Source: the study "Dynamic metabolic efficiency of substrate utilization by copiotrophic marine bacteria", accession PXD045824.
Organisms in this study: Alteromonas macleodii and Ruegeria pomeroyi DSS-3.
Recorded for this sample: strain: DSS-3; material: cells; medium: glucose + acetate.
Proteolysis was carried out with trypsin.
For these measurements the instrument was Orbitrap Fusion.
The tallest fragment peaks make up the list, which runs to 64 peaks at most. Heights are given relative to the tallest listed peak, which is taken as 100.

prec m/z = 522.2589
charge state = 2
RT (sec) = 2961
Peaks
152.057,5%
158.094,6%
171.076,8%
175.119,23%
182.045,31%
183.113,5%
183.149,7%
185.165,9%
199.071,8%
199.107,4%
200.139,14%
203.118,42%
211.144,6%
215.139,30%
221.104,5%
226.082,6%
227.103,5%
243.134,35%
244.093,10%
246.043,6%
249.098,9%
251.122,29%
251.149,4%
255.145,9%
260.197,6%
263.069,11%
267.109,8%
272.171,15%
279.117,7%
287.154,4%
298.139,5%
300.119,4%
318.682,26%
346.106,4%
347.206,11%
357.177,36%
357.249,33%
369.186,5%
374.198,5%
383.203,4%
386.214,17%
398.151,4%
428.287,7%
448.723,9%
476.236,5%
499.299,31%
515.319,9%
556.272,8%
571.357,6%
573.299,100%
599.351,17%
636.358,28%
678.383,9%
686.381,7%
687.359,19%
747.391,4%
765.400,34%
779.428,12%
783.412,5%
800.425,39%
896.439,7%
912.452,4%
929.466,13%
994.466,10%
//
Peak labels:
- 175.119: y1
- 272.171: y2
- 386.214: y3
- 499.299: y4
- 636.358: y5
- 318.682: y5++
- 765.400: y6
- 383.203: y6++
- 896.439: y7
- 448.723: y7++
- 279.117: b2
- 158.094: y1-NH3
- 255.145: y2-NH3
- 369.186: y3-NH3
- 747.391: y6-H2O
- 374.198: y6-H2O++
- 251.122: a2
- 398.151: internal MEH
Sequence: FMEHLNPR
Probability: 0.99
Bonds covered: 7 of 7 | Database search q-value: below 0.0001 | Organism: Ruegeria pomeroyi | Order not fixed by the main ion series: none
Probable co-eluting peptide: DM(ox)TYSAPLK (2+), giving y2 260.197, b2 263.069, y3 357.249, y4 428.287, y5 515.319, y6 678.383, y7 779.428